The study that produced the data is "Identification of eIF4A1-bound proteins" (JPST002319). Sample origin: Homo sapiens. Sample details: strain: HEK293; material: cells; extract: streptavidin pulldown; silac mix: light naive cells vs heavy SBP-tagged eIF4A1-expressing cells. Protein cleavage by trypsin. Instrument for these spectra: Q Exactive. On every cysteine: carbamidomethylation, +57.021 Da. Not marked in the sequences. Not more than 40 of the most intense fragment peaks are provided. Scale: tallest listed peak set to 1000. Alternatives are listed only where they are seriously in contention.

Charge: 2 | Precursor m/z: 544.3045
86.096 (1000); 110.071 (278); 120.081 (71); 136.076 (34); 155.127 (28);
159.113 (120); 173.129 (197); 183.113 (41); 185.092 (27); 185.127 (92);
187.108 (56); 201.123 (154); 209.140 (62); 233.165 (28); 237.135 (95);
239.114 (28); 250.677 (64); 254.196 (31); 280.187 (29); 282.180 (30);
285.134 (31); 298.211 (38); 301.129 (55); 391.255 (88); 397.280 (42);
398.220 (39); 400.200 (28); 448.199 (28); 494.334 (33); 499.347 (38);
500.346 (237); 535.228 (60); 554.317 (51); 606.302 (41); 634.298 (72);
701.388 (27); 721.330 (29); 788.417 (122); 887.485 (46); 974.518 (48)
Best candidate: ISVSFYHVK(+8)
Confidence in the match: high
Alternative assignments: n/a
PTMs: a heavy SILAC label on K9; Chemical formula: C46[13C]6H78N10[15N]2O13; Monoisotopic mass: 1086.5953 Da; Mass error: -0.8 ppm; Explained intensity: 76%; Backbone bonds with an ion: 8 of 8; From protein: Eukaryotic translation initiation factor 3 subunit B (EIF3B, P55884); Position in protein: 587-595; Species: Homo sapiens; Observed mass: 1086.594 Da; Residues whose order the peaks leave open: none
Ions assigned: {"immonium L/I": 86.10, "immonium H": 110.07, "immonium F": 120.08, "immonium Y": 136.08, "y1": 155.13, "internal SV-CO": 159.11, "a2": 173.13, "b2-H2O": 183.11, "internal SV": 187.11, "b2": 201.12, "internal HV-CO": 209.14, "internal HV": 237.14, "y2": 254.20, "b3-H2O": 282.18, "internal YH": 301.13, "y3": 391.26, "internal YHV": 400.20, "internal FYH": 448.20, "internal SFYH": 535.23, "y4": 554.32, "y5": 701.39, "y6": 788.42, "y7": 887.49, "y8": 974.52}